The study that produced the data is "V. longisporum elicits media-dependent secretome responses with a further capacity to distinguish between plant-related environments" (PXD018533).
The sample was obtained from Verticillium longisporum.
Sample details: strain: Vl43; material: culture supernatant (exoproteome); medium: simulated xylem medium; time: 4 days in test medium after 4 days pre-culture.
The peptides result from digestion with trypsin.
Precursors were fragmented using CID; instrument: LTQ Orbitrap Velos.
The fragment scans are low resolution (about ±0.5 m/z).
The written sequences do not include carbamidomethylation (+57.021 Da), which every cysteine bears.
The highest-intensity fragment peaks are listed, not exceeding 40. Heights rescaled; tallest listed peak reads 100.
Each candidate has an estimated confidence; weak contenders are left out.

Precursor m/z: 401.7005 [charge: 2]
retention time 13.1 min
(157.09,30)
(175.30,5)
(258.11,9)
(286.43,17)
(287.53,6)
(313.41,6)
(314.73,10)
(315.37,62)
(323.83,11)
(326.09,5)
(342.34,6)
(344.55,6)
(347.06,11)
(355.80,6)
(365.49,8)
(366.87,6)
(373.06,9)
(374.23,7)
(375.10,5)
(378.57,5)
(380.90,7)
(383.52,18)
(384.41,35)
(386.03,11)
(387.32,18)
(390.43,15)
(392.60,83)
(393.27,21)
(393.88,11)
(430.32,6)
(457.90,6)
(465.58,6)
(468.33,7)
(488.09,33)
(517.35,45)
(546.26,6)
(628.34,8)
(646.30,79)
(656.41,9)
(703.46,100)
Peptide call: VGESDPAK
Certainty: secure
Close rivals: none in contention
Modifications: none; Elemental formula: C33H55N9O14; Share of listed intensity explained: 68%; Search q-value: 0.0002
Fragment annotation:
157.09,b2+
258.11,a3+
286.43,b3+
314.73,y6-H2O++
315.37,y3+
323.83,y6++
373.06,b4+
392.60,precursor-H2O++
430.32,y4+
488.09,b5+
517.35,y5+
628.34,y6-H2O+ or a7+
646.30,y6+
656.41,b7+
703.46,y7+